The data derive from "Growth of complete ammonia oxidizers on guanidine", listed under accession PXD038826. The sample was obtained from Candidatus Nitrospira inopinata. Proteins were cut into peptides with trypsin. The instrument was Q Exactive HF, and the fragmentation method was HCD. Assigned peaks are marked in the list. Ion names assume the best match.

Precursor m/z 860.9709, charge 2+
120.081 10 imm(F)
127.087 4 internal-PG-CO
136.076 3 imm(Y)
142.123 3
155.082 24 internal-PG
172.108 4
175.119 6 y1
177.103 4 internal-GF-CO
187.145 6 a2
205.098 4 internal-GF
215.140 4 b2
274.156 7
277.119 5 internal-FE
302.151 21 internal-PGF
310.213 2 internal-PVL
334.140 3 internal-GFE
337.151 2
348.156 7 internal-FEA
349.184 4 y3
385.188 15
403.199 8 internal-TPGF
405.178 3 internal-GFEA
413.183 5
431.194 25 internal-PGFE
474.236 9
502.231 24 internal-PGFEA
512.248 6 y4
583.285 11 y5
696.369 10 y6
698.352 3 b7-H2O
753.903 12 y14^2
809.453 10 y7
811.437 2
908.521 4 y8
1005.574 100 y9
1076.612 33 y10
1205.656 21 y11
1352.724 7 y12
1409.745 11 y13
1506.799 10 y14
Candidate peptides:
1. ITPGFEAPVLLAYSSR (prob. 99%)
Formula: C80H125N19O23 | Bonds covered: 13 of 15 | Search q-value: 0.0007 | Protein: Glutamine synthetase (glnA, A0A0S4KQM4) | Location: 321-336 | Taxon: Candidatus Nitrospira | Neutral mass: 1719.927 Da